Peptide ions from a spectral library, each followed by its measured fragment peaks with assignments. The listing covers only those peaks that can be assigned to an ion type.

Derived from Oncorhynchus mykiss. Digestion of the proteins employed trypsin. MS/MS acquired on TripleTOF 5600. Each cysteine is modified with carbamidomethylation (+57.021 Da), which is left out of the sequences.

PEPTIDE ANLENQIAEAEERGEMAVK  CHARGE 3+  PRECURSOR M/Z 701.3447
1432.723 / 30% (y13)
1319.622 / 100% (y12)
1248.597 / 40% (y11)
1119.547 / 47% (y10)
1102.510 / 15% (y10-NH3)
1048.523 / 20% (y9)
958.971 / 50% (y17++)
902.451 / 74% (y8-NH3)
893.420 / 30% (b16++)
837.915 / 91% (y15++)
780.884 / 20% (y14++)
716.854 / 65% (y13++)
660.323 / 70% (y12++)
624.787 / 20% (y11++)
410.205 / 15% (b4-H2O)
317.221 / 20% (y3)
299.166 / 25% (b3)
246.186 / 10% (y2)
244.093 / 10% (int(EN))
243.135 / 15% (int(LE))
Probability correct: 99%

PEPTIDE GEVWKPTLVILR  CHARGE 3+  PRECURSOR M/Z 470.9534
1224.786 / 10% (y10)
911.510 / 21% (b8)
811.553 / 100% (y7)
798.404 / 10% (b7)
714.489 / 9% (y6)
500.360 / 34% (y4)
440.289 / 4% (int(KPTL))
408.936 / 9% (y10+++)
401.293 / 38% (y3)
315.183 / 7% (int(WK))
288.204 / 5% (y2)
213.160 / 5% (int(LV))
Probability correct: 99%

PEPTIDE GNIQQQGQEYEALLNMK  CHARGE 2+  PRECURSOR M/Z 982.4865
1423.704 / 22% (y12)
1406.685 / 60% (y12-NH3)
1295.631 / 100% (y11)
1258.511 / 11% (b11-NH3)
1221.590 / 11% (y10-NH3)
818.437 / 27% (y7)
689.392 / 28% (y6)
652.294 / 11% (b6-NH3)
618.375 / 16% (y5)
505.280 / 48% (y4)
493.193 / 20% (int(EYEA))
413.211 / 33% (b4)
392.197 / 55% (y3)
278.152 / 20% (y2)
257.160 / 16% (a3)
Probability correct: 99%

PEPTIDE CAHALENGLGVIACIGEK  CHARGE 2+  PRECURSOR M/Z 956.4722
1472.776 / 29% (y14)
1359.677 / 14% (y13)
1235.634 / 29% (b12)
1122.535 / 58% (b11)
1023.474 / 43% (b10)
966.450 / 29% (b9)
790.405 / 43% (y7)
677.339 / 43% (y6)
606.284 / 29% (y5)
553.248 / 29% (b5)
512.246 / 29% (b10++)
440.165 / 86% (b4)
369.138 / 57% (b3)
351.117 / 43% (b3-H2O)
341.133 / 29% (a3)
333.176 / 100% (y3)
Probability correct: 99%